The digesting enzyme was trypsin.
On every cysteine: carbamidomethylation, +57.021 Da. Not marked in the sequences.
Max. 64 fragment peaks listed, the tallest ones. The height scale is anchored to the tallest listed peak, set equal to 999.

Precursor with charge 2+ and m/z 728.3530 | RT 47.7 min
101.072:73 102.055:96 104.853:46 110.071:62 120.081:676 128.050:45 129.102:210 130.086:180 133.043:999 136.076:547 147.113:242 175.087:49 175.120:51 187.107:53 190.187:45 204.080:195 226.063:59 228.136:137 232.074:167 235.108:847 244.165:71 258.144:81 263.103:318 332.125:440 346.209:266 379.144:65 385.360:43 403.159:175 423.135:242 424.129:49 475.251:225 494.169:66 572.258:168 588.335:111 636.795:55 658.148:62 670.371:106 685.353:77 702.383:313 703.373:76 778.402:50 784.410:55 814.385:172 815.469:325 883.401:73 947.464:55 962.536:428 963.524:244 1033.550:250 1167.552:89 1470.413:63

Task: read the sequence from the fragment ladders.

From precursor m/z 728.3530 and charge 2+, the neutral mass comes to 1454.691 Da.

y-ion series, C-terminus onward, starting at 19.018 (water plus a proton):
y1 147.113: +128.095 = K
y3 346.209: +199.096 = a gap that could be A + Q
y4 475.251: +129.042 = E
y5 588.335: +113.084 = L/I
y6 702.383: +114.048 = N
y7 815.469: +113.086 = L/I
y8 962.536: +147.067 = F
From the last y ion to the intact peptide (MH+): 493.16 = an unread stretch

Series: b; read from: N-terminus; start: a proton (1.007):
b2 263.103: +262.096 = a gap that could be D + F, or M + M
b3 423.135: +160.032 = C(+57.02)
b4 494.169: +71.034 = A

Sequence with mass gaps: [gap 262.096]CAFLNLE[gap 199.096]K. Any L could be I.

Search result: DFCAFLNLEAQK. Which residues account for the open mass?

- DF: calculated 262.095, observed 262.096
- AQ: calculated 199.096, observed 199.096
The peptide's calculated mass is 1454.686 Da.

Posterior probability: 0.99
Matched peaks: y1 = 147.113, y3 = 346.209, y4 = 475.251, y5 = 588.335, y6 = 702.383, y7 = 815.469, y8 = 962.536, b2 = 263.103, b3 = 423.135, b4 = 494.169, y1-18 = 129.102, y1-17 = 130.086, y2-17 = 258.144, y6-17 = 685.353, a2 = 235.108, internal CA-28 = 204.080, internal LN = 228.136, internal CA = 232.074, internal FCA = 379.144, Q immonium = 101.072, E immonium = 102.055, F immonium = 120.081, C(cam) immonium = 133.043, y8 M+1 = 963.524